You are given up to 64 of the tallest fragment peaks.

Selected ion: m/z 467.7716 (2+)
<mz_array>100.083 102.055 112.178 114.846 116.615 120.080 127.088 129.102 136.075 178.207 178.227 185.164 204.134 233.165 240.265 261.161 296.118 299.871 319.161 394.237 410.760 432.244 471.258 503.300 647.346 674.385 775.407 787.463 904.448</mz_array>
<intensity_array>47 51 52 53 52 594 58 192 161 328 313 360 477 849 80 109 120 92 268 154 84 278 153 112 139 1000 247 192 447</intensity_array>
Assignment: FIK(gg)IDGK, 0.50 or FLK(gg)IDGK, 0.50
Annotated peaks (first sequence): y5 = 674.385 | a2 = 233.165 | imm. F = 120.080 | y2 = 204.134 | y4 = 432.244 | y3 = 319.161 | y6 = 787.463 | y1-H2O = 129.102 | y6 2+ = 394.237 | int. K(gg)ID = 471.258 | b3 = 503.300 | b2 = 261.161

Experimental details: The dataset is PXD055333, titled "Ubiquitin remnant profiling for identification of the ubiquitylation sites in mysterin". The sample originates from Homo sapiens. The peptides come from proteins digested with trypsin. Instrument: Orbitrap Fusion Lumos, HCD.